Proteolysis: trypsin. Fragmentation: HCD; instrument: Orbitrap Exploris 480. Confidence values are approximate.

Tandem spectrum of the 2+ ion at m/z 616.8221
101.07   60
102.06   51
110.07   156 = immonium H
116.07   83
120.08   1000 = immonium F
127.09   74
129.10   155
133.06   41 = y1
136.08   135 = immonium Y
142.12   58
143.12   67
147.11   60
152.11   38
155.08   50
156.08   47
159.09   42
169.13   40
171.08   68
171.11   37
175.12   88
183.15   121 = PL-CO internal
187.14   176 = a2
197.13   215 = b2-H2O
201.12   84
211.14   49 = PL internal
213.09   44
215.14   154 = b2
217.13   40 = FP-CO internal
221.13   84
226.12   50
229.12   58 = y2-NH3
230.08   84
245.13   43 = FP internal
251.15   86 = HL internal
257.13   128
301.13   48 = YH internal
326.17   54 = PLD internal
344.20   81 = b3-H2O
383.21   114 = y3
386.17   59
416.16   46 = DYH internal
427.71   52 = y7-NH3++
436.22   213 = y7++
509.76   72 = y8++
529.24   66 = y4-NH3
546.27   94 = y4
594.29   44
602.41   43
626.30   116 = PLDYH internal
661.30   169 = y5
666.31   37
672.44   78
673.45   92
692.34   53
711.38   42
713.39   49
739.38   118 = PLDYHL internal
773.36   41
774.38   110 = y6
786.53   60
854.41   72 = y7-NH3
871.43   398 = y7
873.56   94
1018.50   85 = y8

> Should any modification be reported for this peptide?
No.

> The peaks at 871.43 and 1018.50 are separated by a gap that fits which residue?
Between the peaks lies a gap of 147.07, matching phenylalanine (F), for which the residue mass is 147.07.

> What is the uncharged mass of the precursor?
The calculation (m/z − 1.00728) × 2 returns 1231.630 Da.

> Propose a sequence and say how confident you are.
LTFPLDYHLN (confidence 0.99)

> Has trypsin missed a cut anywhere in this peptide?
Zero missed sites.

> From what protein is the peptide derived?
Pigment epithelium-derived factor (SERPINF1, Q95121, Bos taurus), residues 380 to 389 (shared; other genes: 2).

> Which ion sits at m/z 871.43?
The m/z 871.43 peak is y7, meaning the last 7 residues (PLDYHLN), charge 1+.